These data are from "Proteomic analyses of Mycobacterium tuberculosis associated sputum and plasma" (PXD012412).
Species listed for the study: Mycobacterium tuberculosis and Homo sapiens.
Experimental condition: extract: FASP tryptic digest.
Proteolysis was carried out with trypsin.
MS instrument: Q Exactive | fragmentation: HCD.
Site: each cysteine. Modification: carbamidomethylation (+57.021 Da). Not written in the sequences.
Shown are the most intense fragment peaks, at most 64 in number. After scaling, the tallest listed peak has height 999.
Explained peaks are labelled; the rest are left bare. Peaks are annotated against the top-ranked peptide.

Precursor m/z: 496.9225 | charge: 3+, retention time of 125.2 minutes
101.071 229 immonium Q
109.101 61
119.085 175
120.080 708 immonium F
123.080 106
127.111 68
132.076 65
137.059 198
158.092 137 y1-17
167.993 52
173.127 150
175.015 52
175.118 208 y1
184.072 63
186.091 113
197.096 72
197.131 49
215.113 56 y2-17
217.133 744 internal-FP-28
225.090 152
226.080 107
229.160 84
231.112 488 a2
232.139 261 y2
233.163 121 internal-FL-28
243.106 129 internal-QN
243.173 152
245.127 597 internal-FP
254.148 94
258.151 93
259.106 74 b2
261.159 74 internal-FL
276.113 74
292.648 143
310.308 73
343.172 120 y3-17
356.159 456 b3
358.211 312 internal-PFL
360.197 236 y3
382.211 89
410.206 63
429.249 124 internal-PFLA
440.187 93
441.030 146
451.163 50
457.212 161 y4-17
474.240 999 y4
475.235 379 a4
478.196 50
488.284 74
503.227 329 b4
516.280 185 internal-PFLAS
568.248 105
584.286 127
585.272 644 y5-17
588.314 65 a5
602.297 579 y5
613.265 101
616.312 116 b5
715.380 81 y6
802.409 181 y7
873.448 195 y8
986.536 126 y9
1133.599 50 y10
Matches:
- [-17.0265]-QFPFLASIQNQGR - 99%
Calculated mass: 1487.7521 Da
Share of listed intensity explained: 75%
Bond coverage: 11 of 12
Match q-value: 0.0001
Residues the ladder does not order: Q1-F2